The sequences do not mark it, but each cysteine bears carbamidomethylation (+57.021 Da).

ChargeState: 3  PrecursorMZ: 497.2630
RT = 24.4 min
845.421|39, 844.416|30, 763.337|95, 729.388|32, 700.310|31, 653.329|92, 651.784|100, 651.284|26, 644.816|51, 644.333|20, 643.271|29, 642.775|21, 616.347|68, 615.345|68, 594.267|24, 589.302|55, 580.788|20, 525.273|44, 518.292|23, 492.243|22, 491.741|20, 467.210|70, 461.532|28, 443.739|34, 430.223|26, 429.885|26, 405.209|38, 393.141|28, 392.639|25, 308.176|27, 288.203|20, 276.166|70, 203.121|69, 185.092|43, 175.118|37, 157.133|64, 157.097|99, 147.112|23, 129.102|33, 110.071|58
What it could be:
1. ALQQYPSERELR | 99%
Theoretical neutral mass: 1488.7685 Da; Matched intensity: 25%; Backbone bonds with an ion: 6 of 11; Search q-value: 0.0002; Neutral mass: 1488.767 Da
Ion assignments:
mz,ion
175.118,y1
288.203,y2
443.739,y7^2
525.273,y8^2
589.302,y9^2
653.329,y10^2
580.788,y9-NH3^2
644.333,y10-H2O^2
644.816,y10-NH3^2
157.133,a2

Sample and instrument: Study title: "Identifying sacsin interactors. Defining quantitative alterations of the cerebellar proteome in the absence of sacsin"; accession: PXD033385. The study covers Homo sapiens and Mus musculus. Experimental condition: strain: C57BL/6; material: cerebellum; genotype: wild type; extract: whole tissue lysate (8 M urea); method: Orbitrap Exploris 480. Peptides were generated by digestion with trypsin. Which fragmentation method? HCD.